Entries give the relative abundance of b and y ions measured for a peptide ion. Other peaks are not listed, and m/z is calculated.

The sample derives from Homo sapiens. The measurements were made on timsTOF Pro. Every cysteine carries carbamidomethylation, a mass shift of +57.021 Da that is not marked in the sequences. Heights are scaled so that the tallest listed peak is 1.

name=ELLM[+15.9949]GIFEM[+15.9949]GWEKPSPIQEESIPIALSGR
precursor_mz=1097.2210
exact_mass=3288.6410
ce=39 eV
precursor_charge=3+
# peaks
mz[232.140]=0.25 [y2] mz[243.134]=0.06 [b2] mz[319.172]=0.05 [y3]
mz[356.218]=0.23 [b3] mz[357.219]=0.31 [y7 2+] mz[432.257]=0.37 [y4]
mz[503.253]=0.27 [b4] mz[503.294]=0.08 [y5] mz[560.275]=0.27 [b5]
mz[616.378]=0.21 [y6] mz[650.349]=0.37 [y12 2+] mz[673.359]=0.47 [b6]
mz[713.430]=0.87 [y7] mz[755.417]=0.35 [y14 2+] mz[798.933]=0.31 [y15 2+]
mz[820.427]=0.23 [b7] mz[826.515]=0.29 [y8] mz[847.460]=0.37 [y16 2+]
mz[890.918]=0.51 [b15 2+] mz[911.507]=0.14 [y17 2+] mz[913.547]=0.06 [y9]
mz[949.470]=0.26 [b8] mz[976.028]=0.29 [y18 2+] mz[995.986]=0.32 [b17 2+]
mz[1042.589]=0.06 [y10] mz[1060.016]=0.42 [b18 2+] mz[1069.068]=0.38 [y19 2+]
mz[1096.505]=0.18 [b9] mz[1097.579]=1.00 [y20 2+] mz[1124.537]=0.13 [b19 2+]
mz[1153.527]=0.22 [b10] mz[1171.632]=0.26 [y11] mz[1232.574]=0.30 [b21 2+]
mz[1235.618]=0.14 [y22 2+] mz[1289.116]=0.21 [b22 2+] mz[1299.690]=0.19 [y12]
mz[1309.152]=0.47 [y23 2+] mz[1339.606]=0.27 [b11] mz[1394.185]=0.37 [b24 2+]
mz[1394.205]=0.56 [y25 2+] mz[1429.703]=0.28 [b25 2+] mz[1468.649]=0.24 [b12]
mz[1509.827]=0.06 [y14] mz[1524.265]=0.12 [y27 2+] mz[1693.912]=0.15 [y16]

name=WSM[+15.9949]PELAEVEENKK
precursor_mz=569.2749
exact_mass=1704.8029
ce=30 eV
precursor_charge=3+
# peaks
mz[274.119]=0.14 [b2] mz[275.208]=0.18 [y2] mz[389.251]=0.34 [y3]
mz[421.154]=0.25 [b3] mz[438.227]=0.25 [y7 2+] mz[473.746]=0.25 [y8 2+]
mz[518.207]=0.10 [b4] mz[518.293]=0.58 [y4] mz[594.809]=0.26 [y10 2+]
mz[643.335]=0.49 [y11 2+] mz[647.249]=0.25 [b5] mz[647.336]=0.88 [y5]
mz[716.853]=0.33 [y12 2+] mz[746.404]=1.00 [y6] mz[760.333]=0.30 [b6]
mz[760.369]=0.34 [y13 2+] mz[780.356]=0.20 [b13 2+] mz[831.371]=0.25 [b7]
mz[875.447]=0.34 [y7] mz[946.484]=0.51 [y8] mz[960.413]=0.25 [b8]
mz[1059.568]=0.13 [y9] mz[1188.611]=0.18 [y10] mz[1285.663]=0.13 [y11]

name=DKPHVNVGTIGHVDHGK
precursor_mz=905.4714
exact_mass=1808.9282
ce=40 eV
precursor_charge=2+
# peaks
mz[341.182]=0.62 [b3] mz[341.193]=0.71 [y3] mz[456.220]=0.73 [y4]
mz[478.241]=0.37 [b4] mz[555.289]=0.70 [y5] mz[577.309]=1.00 [b5]
mz[691.352]=0.53 [b6] mz[692.347]=0.16 [y6] mz[749.369]=0.41 [y7]
mz[790.421]=0.20 [b7] mz[847.442]=0.48 [b8] mz[862.453]=0.34 [y8]
mz[948.490]=0.22 [b9] mz[963.501]=0.26 [y9] mz[1020.522]=0.41 [y10]
mz[1061.574]=0.19 [b10] mz[1118.595]=0.43 [b11] mz[1119.591]=0.34 [y11]
mz[1233.633]=0.52 [y12] mz[1255.654]=0.23 [b12] mz[1332.702]=0.36 [y13]

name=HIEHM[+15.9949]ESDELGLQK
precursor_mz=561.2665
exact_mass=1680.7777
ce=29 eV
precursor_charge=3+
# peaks
mz[251.150]=0.21 [b2] mz[259.130]=0.38 [b4 2+] mz[275.171]=0.17 [y2]
mz[332.647]=0.53 [b5 2+] mz[380.193]=0.23 [b3] mz[388.255]=0.10 [y3]
mz[397.169]=0.40 [b6 2+] mz[440.685]=0.48 [b7 2+] mz[445.277]=0.25 [y4]
mz[498.198]=0.39 [b8 2+] mz[517.252]=0.33 [b4] mz[558.361]=0.35 [y5]
mz[562.719]=1.00 [b9 2+] mz[583.274]=0.17 [y10 2+] mz[619.261]=0.27 [b10 2+]
mz[647.772]=0.42 [b11 2+] mz[651.803]=0.20 [y11 2+] mz[664.287]=0.21 [b5]
mz[687.404]=0.09 [y6] mz[716.325]=0.16 [y12 2+] mz[772.867]=0.35 [y13 2+]
mz[793.330]=0.07 [b6] mz[802.430]=0.19 [y7] mz[880.362]=0.24 [b7]
mz[889.463]=0.25 [y8] mz[995.389]=0.10 [b8] mz[1018.505]=0.11 [y9]
mz[1124.431]=0.21 [b9] mz[1294.537]=0.14 [b11]

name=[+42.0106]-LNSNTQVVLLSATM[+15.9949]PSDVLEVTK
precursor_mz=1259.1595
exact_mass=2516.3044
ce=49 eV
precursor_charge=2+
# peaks
mz[248.160]=0.46 [y2] mz[270.145]=0.51 [b2] mz[347.229]=0.54 [y3]
mz[357.177]=0.45 [b3] mz[471.220]=1.00 [b4] mz[476.271]=0.52 [y4]
mz[572.267]=0.19 [b5] mz[589.356]=0.94 [y5] mz[688.424]=0.27 [y6]
mz[700.326]=0.54 [b6] mz[799.394]=0.70 [b7] mz[898.463]=0.38 [b8]
mz[987.536]=0.45 [y9] mz[1011.547]=0.60 [b9] mz[1124.631]=0.29 [b10]
mz[1134.571]=0.21 [y10] mz[1211.663]=0.20 [b11] mz[1235.619]=0.46 [y11]
mz[1306.656]=0.36 [y12] mz[1383.748]=0.23 [b13] mz[1393.688]=0.23 [y13]
mz[1506.772]=0.09 [y14] mz[1619.856]=0.19 [y15]

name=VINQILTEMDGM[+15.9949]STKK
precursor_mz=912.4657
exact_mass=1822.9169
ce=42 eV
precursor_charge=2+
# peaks
mz[327.203]=0.38 [b3] mz[376.255]=0.29 [y3] mz[455.261]=1.00 [b4]
mz[463.287]=0.32 [y4] mz[568.345]=0.75 [b5] mz[610.323]=0.17 [y5]
mz[667.344]=0.32 [y6] mz[681.429]=0.47 [b6] mz[782.371]=0.71 [y7]
mz[782.477]=0.27 [b7] mz[911.520]=0.09 [b8] mz[913.412]=0.40 [y8]
mz[1042.454]=0.29 [y9] mz[1042.560]=0.12 [b9] mz[1143.502]=0.25 [y10]
mz[1256.586]=0.24 [y11] mz[1369.670]=0.27 [y12]

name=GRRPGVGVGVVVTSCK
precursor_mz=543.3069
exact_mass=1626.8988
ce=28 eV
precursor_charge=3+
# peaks
mz[394.175]=0.52 [y3] mz[468.280]=0.69 [b10 2+] mz[495.223]=0.31 [y4]
mz[517.815]=0.87 [b11 2+] mz[567.349]=0.36 [b12 2+] mz[594.292]=0.53 [y5]
mz[617.873]=1.00 [b13 2+] mz[661.389]=0.50 [b14 2+] mz[693.360]=0.39 [y6]
mz[741.404]=0.49 [b15 2+] mz[792.428]=0.45 [y7] mz[948.518]=0.36 [y9]
mz[1258.682]=0.40 [y13]

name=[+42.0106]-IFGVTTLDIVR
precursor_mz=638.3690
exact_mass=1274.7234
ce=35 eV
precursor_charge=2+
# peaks
mz[274.187]=0.20 [y2] mz[303.170]=0.25 [b2] mz[360.192]=1.00 [b3]
mz[387.271]=0.62 [y3] mz[502.298]=0.28 [y4] mz[560.308]=0.24 [b5]
mz[615.382]=0.37 [y5] mz[716.430]=0.37 [y6] mz[774.440]=0.23 [b7]
mz[817.478]=0.60 [y7] mz[916.546]=0.29 [y8] mz[973.568]=0.28 [y9]
mz[1120.636]=0.09 [y10]

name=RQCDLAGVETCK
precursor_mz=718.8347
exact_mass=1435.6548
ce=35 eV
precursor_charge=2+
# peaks
mz[285.167]=0.29 [b2] mz[307.143]=0.38 [y2] mz[408.191]=0.20 [y3]
mz[445.198]=0.18 [b3] mz[537.234]=0.16 [y4] mz[560.225]=0.32 [b4]
mz[636.302]=0.25 [y5] mz[673.309]=0.40 [b5] mz[693.324]=0.26 [y6]
mz[744.346]=0.38 [b6] mz[764.361]=0.06 [y7] mz[801.367]=0.41 [b7]
mz[877.445]=0.31 [y8] mz[900.436]=1.00 [b8] mz[992.472]=0.06 [y9]
mz[1029.478]=0.39 [b9] mz[1130.526]=0.13 [b10] mz[1152.502]=0.06 [y10]
mz[1290.557]=0.06 [b11]

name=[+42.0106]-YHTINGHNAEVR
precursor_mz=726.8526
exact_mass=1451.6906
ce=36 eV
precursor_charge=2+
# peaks
mz[274.187]=0.58 [y2] mz[343.140]=0.80 [b2] mz[403.230]=0.59 [y3]
mz[444.188]=0.58 [b3] mz[474.267]=0.41 [y4] mz[588.310]=0.14 [y5]
mz[671.315]=0.27 [b5] mz[725.369]=0.96 [y6] mz[728.336]=0.75 [b6]
mz[782.390]=0.55 [y7] mz[896.433]=1.00 [y8] mz[979.438]=0.52 [b8]
mz[1009.517]=0.88 [y9] mz[1110.565]=0.59 [y10] mz[1179.518]=0.35 [b10]